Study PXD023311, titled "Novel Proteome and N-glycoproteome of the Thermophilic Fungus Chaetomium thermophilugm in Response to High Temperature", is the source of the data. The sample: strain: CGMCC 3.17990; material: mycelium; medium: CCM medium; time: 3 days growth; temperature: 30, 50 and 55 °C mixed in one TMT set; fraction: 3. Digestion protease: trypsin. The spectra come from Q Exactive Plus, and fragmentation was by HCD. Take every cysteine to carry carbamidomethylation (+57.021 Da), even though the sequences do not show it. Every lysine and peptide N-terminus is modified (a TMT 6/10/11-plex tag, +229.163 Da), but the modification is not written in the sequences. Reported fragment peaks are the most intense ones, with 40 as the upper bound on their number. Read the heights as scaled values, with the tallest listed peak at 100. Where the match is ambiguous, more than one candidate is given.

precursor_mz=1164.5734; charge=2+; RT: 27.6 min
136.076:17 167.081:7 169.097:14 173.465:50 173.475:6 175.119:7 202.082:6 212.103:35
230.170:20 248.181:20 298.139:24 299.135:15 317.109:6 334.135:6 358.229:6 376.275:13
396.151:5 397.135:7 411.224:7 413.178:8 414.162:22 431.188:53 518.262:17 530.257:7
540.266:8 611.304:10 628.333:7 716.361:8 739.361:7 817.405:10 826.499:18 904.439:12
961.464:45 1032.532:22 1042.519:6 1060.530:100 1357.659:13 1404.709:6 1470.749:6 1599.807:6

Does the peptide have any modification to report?
No reportable modification.

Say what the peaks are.
b9 = 1060.530 | y4 = 431.188 | b8 = 961.464 | int PN = 212.103 | int PAE = 298.139 | y4-NH3 = 414.162 | a9 = 1032.532 | cleaved tag = 230.170 | b3 = 518.262 | int PNS = 299.135 | int PA = 169.097 | b12 = 1357.659 | b7 = 904.439 | int PAEIEA = 611.304 | b6 = 817.405 | int PAEIE = 540.266 | b5 = 716.361 | y4-H2O = 413.178 | y5 = 530.257 | int PAEI = 411.224 | y3 = 334.135 | b2 = 358.229 | y3-NH3 = 317.109 | b13 = 1470.749 | b14 = 1599.807 | b9-H2O = 1042.519 | y2-H2O = 202.082

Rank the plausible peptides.
1. GACPTTSGVPAEIEAQVPNSN - firm, 99%

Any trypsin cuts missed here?
No, none.

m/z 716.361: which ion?
m/z 716.361 is assigned as b5, that is, the first 5 residues (GACPT), charge 1+.

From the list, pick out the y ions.
y3, y4 and y5.